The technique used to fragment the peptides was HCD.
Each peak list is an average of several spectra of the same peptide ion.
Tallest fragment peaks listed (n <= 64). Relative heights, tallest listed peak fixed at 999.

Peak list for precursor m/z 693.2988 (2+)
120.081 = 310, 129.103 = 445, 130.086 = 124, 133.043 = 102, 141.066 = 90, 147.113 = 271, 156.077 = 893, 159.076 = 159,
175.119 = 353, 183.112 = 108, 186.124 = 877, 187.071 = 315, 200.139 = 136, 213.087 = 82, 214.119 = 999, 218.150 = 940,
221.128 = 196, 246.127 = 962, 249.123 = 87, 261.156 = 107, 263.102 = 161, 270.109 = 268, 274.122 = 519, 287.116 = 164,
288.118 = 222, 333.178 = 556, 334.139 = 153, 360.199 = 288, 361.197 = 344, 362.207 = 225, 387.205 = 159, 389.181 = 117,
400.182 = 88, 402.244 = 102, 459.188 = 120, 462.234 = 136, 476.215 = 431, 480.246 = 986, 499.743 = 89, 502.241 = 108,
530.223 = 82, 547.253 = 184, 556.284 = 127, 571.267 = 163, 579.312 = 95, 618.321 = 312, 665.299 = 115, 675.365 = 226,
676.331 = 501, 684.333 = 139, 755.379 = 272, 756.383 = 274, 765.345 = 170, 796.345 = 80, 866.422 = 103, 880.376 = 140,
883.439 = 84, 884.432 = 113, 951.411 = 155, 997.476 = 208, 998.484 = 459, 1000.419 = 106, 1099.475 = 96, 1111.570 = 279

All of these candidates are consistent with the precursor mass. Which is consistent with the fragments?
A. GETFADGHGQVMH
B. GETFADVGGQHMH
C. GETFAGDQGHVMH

GETFADGHGQVMH, choice A. b and y ions matched in the spectrum: 11 for A, 9 for B and 9 for C.

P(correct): 0.99
Marked peaks: {"immonium F": 120.08, "y1": 156.08, "a2": 159.08, "b2": 187.07, "b3-H2O": 270.11, "y2": 287.12, "b3": 288.12, "FAD internal": 334.14, "y9(2+)": 476.22, "y5": 571.27, "y7": 765.35, "y8": 880.38, "y9": 951.41, "b10": 1000.42, "b11": 1099.48}